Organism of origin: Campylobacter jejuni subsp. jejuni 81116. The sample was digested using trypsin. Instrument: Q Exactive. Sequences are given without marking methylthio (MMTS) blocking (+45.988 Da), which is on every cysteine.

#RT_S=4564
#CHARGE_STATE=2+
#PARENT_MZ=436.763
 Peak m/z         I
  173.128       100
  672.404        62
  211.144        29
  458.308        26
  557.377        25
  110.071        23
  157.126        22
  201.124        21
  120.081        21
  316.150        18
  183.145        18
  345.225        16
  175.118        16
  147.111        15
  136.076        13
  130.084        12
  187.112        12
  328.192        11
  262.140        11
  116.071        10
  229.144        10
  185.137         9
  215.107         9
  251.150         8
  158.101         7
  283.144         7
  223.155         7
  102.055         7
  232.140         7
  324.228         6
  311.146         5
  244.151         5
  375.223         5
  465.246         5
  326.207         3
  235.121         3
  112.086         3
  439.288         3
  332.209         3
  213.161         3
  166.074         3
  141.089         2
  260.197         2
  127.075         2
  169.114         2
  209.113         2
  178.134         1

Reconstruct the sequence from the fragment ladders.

A neutral mass of 871.511 Da follows from the precursor at m/z 436.763 with charge 2+.

y series from the C-terminal end, starting value H2O + H+ (19.018):
y1 175.118: +156.100 = R
y2 232.140: +57.022 = G
y3 345.225: +113.085 = L/I
y4 458.308: +113.083 = L/I
y5 557.377: +99.069 = V
y6 672.404: +115.027 = D
Last y ion to MH+: 200.11 = perhaps L/I + S, or T + V (order unknown)

b series from the N-terminal end, starting value H+ (1.007):
b2 201.124: +200.117 = perhaps L/I + S, or T + V (order unknown)
b3 316.150: +115.026 = D

The steps fix <200.117>DVLLGR, where a mass stands for residues that they leave open. L stands for leucine or isoleucine, which have the same mass.

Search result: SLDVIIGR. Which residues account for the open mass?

SL weighs 200.116, for the gap of 200.117.
Calculated mass 871.513 Da; observed 871.511 Da.

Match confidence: firm, 99%
Peak annotations: 112.086 is immonium R-17; 173.128 is a2; 175.118 is y1; 201.124 is b2; 213.161 is internal-VI; 232.140 is y2; 316.150 is b3; 345.225 is y3; 458.308 is y4; 557.377 is y5; 672.404 is y6